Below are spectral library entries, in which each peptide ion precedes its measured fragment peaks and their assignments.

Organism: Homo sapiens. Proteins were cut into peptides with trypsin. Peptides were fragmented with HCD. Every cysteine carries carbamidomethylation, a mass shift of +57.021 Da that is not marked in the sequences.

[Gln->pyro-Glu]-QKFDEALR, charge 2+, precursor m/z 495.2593
110.072 3
120.082 25 imm(F)
129.094 3
129.103 66
136.076 3
158.093 3 y1-NH3
175.120 23 y1
182.083 6
195.114 3
199.181 25
201.124 3
222.125 21 b2-H2O
223.109 8 b2-NH3
227.177 13
233.167 9
240.136 48 b2
269.114 25
288.206 13 y2
306.954 10
314.209 3
316.117 3 DEA internal
322.895 3
359.244 25 y3
369.193 16 b3-H2O
371.000 3
375.958 12
387.204 16 b3
393.969 24
454.975 10
470.276 9 y4-H2O
477.827 14
486.253 4 precursor-H2O 2+
488.286 51 y4
502.232 13 b4
551.335 3
602.329 7
603.314 69 y5
730.391 31
750.384 100 y6
877.461 7
Estimated probability: 0.99